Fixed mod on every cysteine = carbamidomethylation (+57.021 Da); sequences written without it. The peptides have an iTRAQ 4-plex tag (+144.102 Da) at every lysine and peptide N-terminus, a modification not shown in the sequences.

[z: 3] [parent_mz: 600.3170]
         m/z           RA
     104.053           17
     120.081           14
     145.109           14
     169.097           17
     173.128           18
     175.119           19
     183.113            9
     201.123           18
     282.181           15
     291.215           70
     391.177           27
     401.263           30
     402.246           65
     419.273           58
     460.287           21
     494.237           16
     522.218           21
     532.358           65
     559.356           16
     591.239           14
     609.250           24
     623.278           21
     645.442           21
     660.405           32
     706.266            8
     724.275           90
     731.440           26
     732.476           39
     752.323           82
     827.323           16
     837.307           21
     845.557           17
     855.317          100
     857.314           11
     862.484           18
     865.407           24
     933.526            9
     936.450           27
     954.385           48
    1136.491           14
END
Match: MDMSN[Deamidated]MVLSLIQK
Match confidence: 99%
Competing matches: n/a
Mods: deamidation on N5
Monoisotopic mass: 1797.9282 Da
Precursor mass error: +0.5 ppm
Share of listed intensity explained: 69%
Precursor neutral mass: 1797.929 Da
Annotation:
y1: 291.215
y2: 419.273
y3: 532.358
y4: 645.442
y5: 732.476
y6: 845.557
b2: 391.177
b3: 522.218
b4: 609.250
b5: 724.275
b6: 855.317
b7: 954.385
y2-H2O: 401.263
y2-NH3: 402.246
b4-H2O: 591.239
b5-H2O: 706.266
b6-H2O: 837.307
b9-H2O: 1136.491
a6: 827.323
internal LS-CO: 173.128
internal LS-H2O: 183.113
internal LS: 201.123
M immonium: 104.053
tag ion: 145.109

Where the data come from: This one is from Mus musculus. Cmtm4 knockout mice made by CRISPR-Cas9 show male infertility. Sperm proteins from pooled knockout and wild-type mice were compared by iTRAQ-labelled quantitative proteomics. Sample conditions: material: sperm; itraq mix: Cmtm4 knockout and wild type. The digestion used trypsin. The measurements were made on Q Exactive.